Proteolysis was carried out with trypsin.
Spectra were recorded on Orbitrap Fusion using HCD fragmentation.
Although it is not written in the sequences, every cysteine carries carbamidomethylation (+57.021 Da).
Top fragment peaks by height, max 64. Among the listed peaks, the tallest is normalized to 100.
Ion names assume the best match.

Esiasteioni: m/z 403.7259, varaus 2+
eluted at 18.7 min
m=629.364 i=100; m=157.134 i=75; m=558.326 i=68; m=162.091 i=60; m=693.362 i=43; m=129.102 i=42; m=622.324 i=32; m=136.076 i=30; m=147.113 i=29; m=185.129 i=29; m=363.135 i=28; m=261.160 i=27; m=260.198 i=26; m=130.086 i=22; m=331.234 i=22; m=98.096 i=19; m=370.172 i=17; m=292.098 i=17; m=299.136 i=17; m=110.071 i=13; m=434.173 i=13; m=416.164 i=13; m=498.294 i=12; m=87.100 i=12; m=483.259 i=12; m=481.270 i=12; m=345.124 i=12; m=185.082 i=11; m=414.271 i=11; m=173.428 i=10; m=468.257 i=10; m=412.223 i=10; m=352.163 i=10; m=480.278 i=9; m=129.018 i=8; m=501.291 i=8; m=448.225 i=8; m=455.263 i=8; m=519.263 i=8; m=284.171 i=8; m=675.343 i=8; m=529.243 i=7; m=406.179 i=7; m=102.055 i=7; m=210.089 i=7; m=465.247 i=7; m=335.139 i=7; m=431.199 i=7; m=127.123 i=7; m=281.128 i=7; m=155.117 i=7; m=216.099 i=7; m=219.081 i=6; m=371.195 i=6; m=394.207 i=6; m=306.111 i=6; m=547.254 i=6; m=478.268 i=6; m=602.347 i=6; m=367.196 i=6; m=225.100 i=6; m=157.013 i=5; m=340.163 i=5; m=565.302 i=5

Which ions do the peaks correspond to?
y1 +K 147.113 | y2 +L 260.198 | y3 +A 331.234 | y4 +M(+15.99) 478.268 | y5 +S 565.302 | y6 +G 622.324 | y7 +A 693.362 | b2 +IA 185.129 | b6 547.254 | y1-H2O 129.102 | y1-NH3 130.086 | y4-CH4SO 414.271 | y6-CH4SO 558.326 | y7-CH4SO 629.364 | y7-H2O 675.343 | b6-CH4SO 483.259 | b6-H2O 529.243 | a2 157.134 | a6 519.263 | internal-AGS 216.099 | internal-GSM(+15.99) 292.098 | internal-SM(+15.99)A 306.111 | internal-AGSM(+15.99) 363.135

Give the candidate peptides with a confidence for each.
IAGSM(+15.99)ALK
Match confidence: very high